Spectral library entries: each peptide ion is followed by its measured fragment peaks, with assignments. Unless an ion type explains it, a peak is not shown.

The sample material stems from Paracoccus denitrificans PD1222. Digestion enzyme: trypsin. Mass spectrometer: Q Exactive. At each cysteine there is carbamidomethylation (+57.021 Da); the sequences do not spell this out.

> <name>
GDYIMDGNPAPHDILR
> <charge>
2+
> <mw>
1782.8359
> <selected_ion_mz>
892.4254
136.076|100% [immonium Y]
169.097|5% [internal-PA]
175.119|29% [y1]
288.202|6% [y2]
308.124|6% [a3]
336.119|82% [b3]
342.202|6% [internal-DIL]
401.285|11% [y3]
421.208|9% [a4]
449.204|27% [b4]
750.427|53% [y6]
918.514|68% [y8]
1032.557|9% [y9]
1089.577|37% [y10]
1204.615|61% [y11]
1335.656|50% [y12]
Reliability: very high

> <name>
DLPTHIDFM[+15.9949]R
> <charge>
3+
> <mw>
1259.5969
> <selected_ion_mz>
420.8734
88.040|2% [a1]
110.072|21% [immonium H]
120.081|12% [immonium F]
158.092|2% [y1-NH3]
171.113|6% [internal-PT-CO]
175.119|17% [y1]
199.108|1% [internal-PT]
201.124|100% [a2]
223.155|5% [internal-HI-CO]
229.119|11% [b2]
239.113|6% [internal-TH]
251.151|4% [internal-HI]
318.158|2% [internal-PTH-H2O]
336.167|5% [internal-PTH]
385.703|8% [y6-CH4SO(2+)]
405.224|6% [y3-CH4SO]
417.702|7% [y6(2+)]
436.224|5% [y7-CH4SO(2+)]
468.228|3% [y7(2+)]
469.226|4% [y3]
516.752|5% [y8(2+)]
520.250|8% [y4-CH4SO]
584.248|5% [y4]
633.334|12% [y5-CH4SO]
697.338|9% [y5]
834.392|2% [y6]
Reliability: very high

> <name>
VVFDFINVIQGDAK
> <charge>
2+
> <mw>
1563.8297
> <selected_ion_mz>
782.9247
120.081|100% [immonium F]
129.103|28% [y1-H2O]
171.150|73% [a2]
199.144|48% [b2]
201.123|13% [y2-NH3]
218.150|12% [y2]
242.150|11% [internal-IQ]
263.103|12% [internal-FD]
362.172|8% [internal-VFD]
390.197|9% [y4]
410.170|10% [internal-FDF]
518.265|10% [y5]
631.339|12% [y6]
844.455|33% [y8]
957.540|17% [y9]
1366.695|13% [y12]
Reliability: very high

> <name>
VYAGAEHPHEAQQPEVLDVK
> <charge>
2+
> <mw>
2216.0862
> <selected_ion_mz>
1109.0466
227.103|24% [internal-PE]
228.171|5% [y2-H2O]
235.119|17% [internal-HP]
235.144|14% [a2]
246.182|87% [y2]
263.139|13% [b2]
267.109|3% [internal-EH]
326.172|32% [internal-PEV]
328.188|6% [internal-VLD]
329.146|5% [internal-EAQ]
334.177|5% [b3]
343.199|3% [y3-H2O]
361.208|42% [y3]
363.166|5% [internal-YAGA]
395.167|3% [internal-GAEH]
434.240|6% [a5]
439.254|6% [internal-PEVL]
462.235|8% [b5]
466.206|7% [internal-HEAQ]
474.293|55% [y4]
554.283|56% [internal-PEVLD]
573.360|26% [y5]
591.276|20% [b6]
645.799|6% [b12(2+)]
653.347|8% [internal-PEVLDV]
691.315|21% [internal-PHEAQQ]
700.342|55% [a7]
709.826|28% [b13(2+)]
728.337|100% [b7]
745.387|9% [y13(2+)]
799.457|80% [y7]
804.910|6% [y14-H2O(2+)]
805.410|10% [y14-NH3(2+)]
813.918|15% [y14(2+)]
822.875|41% [b15(2+)]
825.386|6% [b8]
872.407|30% [b16(2+)]
909.501|6% [y8-H2O]
910.488|8% [y8-NH3]
927.516|10% [y8]
928.945|11% [b17(2+)]
942.467|10% [y17(2+)]
962.446|15% [b9]
977.975|23% [y18(2+)]
986.465|72% [b18(2+)]
1036.003|12% [b19(2+)]
1038.543|5% [y9-NH3]
1055.571|6% [y9]
1063.499|4% [a10]
1091.494|28% [b10]
1100.058|13% [precursor-H2O(2+)]
1100.543|21% [precursor-NH3(2+)]
1126.615|19% [y10]
1134.536|3% [a11]
1162.526|20% [b11]
1255.653|13% [y11]
1290.591|29% [b12]
1392.710|19% [y12]
1418.648|100% [b13]
1471.755|5% [y13-H2O]
1472.749|7% [y13-NH3]
1489.766|98% [y13]
1626.815|6% [y14]
1627.805|7% [y14 M+1]
1644.733|18% [b15]
1715.819|5% [a16]
1716.831|6% [a16 M+1]
1743.806|19% [b16]
1856.893|14% [b17]
1971.942|21% [b18]
Reliability: very high

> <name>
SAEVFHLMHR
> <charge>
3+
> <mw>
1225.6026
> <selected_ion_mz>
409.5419
86.097|36% [immonium L/I]
102.056|9% [immonium E]
104.053|1% [immonium M]
110.072|34% [immonium H]
112.088|4% [immonium R-NH3]
120.081|21% [immonium F]
131.082|100% [a2]
158.093|6% [y1-NH3]
159.077|32% [b2]
173.092|5% [internal-AE-CO]
175.119|55% [y1]
201.087|11% [internal-AE]
201.124|20% [internal-EV-CO]
211.108|3% [internal-EV-H2O]
223.155|4% [internal-HL-CO]
229.119|8% [internal-EV]
251.150|6% [internal-HL]
257.140|5% [internal-FH-CO]
285.135|10% [internal-FH]
288.119|3% [b3]
295.152|2% [y2-NH3]
300.156|3% [internal-AEV]
312.179|9% [y2]
347.185|29% [y5(2+)]
382.193|2% [internal-HLM]
384.205|3% [internal-VFH]
398.220|2% [internal-FHL]
420.718|14% [y6(2+)]
443.219|23% [y3]
470.253|7% [y7(2+)]
513.247|3% [internal-EVFH]
525.770|8% [y8-H2O(2+)]
534.776|7% [y8(2+)]
539.277|1% [y4-NH3]
556.303|32% [y4]
570.290|3% [y9(2+)]
676.337|1% [y5-NH3]
693.363|20% [y5]
840.432|14% [y6]
939.502|1% [y7]
Reliability: very high

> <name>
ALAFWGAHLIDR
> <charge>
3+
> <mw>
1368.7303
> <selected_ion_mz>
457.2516
110.072|7% [immonium H]
112.087|3% [immonium R-NH3]
120.081|36% [immonium F]
157.134|100% [a2]
159.092|53% [immonium W]
175.119|30% [y1]
185.129|42% [b2]
191.118|25% [internal-AF-CO]
219.113|7% [internal-AF]
244.109|4% [internal-WG]
256.165|6% [b3]
266.125|2% [internal-GAH]
273.120|2% [y2-NH3]
290.147|3% [y2]
306.160|8% [internal-FW-CO]
327.190|8% [y5(2+)]
334.157|2% [internal-FW]
379.209|4% [internal-GAHL]
391.176|2% [internal-FWG]
391.220|11% [y7(2+)]
403.230|11% [b4]
462.215|2% [internal-AFWG]
475.747|16% [y8-NH3(2+)]
484.259|24% [b9(2+)]
516.315|14% [y4]
557.792|7% [y9(2+)]
593.308|5% [y10(2+)]
653.374|15% [y5]
724.409|7% [y6]
781.433|43% [y7]
967.511|20% [b9]
Reliability: very high